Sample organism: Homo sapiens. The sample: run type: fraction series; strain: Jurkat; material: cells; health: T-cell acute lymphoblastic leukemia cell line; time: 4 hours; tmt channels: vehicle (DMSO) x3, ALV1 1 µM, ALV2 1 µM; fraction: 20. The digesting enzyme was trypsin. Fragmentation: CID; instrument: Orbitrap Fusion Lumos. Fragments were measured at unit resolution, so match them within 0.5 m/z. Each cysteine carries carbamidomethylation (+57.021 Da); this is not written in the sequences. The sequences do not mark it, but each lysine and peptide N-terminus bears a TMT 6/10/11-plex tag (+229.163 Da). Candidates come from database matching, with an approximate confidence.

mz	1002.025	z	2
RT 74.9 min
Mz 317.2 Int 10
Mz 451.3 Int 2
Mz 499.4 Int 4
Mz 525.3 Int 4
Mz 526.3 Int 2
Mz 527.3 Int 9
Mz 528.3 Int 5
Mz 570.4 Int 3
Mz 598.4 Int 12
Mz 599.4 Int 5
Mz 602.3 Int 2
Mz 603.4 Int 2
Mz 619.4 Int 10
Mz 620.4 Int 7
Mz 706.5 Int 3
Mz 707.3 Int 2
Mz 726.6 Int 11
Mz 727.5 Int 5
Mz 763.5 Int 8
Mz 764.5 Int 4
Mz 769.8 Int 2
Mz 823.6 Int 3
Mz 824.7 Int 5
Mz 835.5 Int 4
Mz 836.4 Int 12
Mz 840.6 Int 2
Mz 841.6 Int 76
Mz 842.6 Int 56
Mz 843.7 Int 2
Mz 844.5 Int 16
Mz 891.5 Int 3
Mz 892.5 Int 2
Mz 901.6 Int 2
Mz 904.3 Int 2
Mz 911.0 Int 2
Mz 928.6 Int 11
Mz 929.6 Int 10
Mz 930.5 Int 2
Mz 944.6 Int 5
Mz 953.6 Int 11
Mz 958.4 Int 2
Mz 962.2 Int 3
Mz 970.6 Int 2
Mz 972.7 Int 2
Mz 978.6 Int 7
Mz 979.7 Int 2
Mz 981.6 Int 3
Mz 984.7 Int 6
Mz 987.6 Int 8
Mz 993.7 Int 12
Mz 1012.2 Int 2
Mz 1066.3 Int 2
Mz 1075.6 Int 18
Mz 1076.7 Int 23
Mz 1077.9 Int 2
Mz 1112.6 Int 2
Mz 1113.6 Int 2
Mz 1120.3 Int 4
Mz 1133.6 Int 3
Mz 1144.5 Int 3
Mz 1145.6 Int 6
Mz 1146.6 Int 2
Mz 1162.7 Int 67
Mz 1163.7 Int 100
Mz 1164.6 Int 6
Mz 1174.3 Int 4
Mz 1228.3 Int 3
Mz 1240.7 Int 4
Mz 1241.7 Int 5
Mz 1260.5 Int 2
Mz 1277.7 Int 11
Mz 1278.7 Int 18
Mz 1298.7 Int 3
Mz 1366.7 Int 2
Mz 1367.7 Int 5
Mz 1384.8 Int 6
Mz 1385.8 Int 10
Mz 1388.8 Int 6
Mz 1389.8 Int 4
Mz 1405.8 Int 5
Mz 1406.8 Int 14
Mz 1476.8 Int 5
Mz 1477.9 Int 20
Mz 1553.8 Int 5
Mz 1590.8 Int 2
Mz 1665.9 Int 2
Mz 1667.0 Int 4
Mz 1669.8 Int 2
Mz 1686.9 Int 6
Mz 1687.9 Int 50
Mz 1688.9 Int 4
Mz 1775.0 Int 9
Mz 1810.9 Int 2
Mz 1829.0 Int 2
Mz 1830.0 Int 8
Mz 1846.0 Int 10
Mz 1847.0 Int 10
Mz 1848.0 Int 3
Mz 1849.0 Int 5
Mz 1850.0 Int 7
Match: SPLAQDSPSQGSPALYR (confidence 99%)
Chemical formula: C84[13C]4H140N23[15N]O29; Calculated mass: 2002.0323 Da; Share of listed intensity explained: 38%; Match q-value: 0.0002; Protein: Cell division cycle-associated protein 2 (CDCA2, Q69YH5); Species: Homo sapiens; Order not shown by the fragments: P2-L3, P13-A14
Fragment matches: 841.6 -> b6 | 1162.7 -> y11 | 1075.6 -> y10 | 598.4 -> b4 | 928.6 -> b7 | 1277.7 -> y12 | 726.6 -> b5 | 619.4 -> y5 | 317.2 -> b1 | 527.3 -> b3 | 763.5 -> y7 | 978.6 -> y9 | 1686.9 -> y16 | 1145.6 -> y11-NH3 | 1384.8 -> b12 | 1405.8 -> y13 | 1367.7 -> b12-NH3 | 727.5 -> b5 iso1 | 599.4 -> b4 iso1 | 1476.8 -> y14 | 764.5 -> y7 iso1 | 499.4 -> a3 | 1240.7 -> b10 | 891.5 -> y8 | 706.5 -> y6 | 823.6 -> b6-H2O | 570.4 -> a4 | 979.7 -> y9 iso1 | 451.3 -> y3 | 602.3 -> y5-NH3 | 1366.7 -> b12-H2O | 1146.6 -> y11-NH3 iso1 | 892.5 -> y8 iso1 | 1665.9 -> b15 | 1112.6 -> b9 | 1829.0 -> b16